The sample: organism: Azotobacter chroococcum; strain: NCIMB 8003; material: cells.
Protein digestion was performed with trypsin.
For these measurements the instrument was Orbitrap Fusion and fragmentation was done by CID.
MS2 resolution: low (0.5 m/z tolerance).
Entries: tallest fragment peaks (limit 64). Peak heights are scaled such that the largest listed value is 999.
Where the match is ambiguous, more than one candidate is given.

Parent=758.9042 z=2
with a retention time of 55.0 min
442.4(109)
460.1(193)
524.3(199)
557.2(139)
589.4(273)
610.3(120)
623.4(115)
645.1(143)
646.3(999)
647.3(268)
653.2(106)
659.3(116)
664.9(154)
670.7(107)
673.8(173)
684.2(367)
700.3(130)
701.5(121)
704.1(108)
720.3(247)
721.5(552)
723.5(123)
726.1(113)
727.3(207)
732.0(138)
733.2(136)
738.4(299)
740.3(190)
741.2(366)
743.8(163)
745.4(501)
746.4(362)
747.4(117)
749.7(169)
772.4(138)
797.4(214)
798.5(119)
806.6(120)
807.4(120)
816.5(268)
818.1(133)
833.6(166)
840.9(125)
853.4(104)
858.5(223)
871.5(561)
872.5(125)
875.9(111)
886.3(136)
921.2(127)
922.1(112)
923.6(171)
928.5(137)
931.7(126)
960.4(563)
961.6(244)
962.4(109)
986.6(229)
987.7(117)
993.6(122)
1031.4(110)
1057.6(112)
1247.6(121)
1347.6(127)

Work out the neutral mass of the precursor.
First m/z − 1.00728, then × 2: 1515.794 Da.

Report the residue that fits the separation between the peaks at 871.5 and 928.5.
The interval measures 57.0 and matches glycine (G), residue mass 57.0.

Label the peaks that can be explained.
ion	m/z
y5	589.4
y6	646.3
y7	745.4
y8	858.5
y9	986.6
y14²⁺	723.5
b7	659.3
b8	772.4
b9	871.5
b10	928.5
b11	1057.6
b9-H2O	853.4
y6+i	647.3
b9+i	872.5
y9+i	987.7

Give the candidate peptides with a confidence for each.
AVASAMQLVGEEGVR
Confidence in the match: 99%
Competing matches: none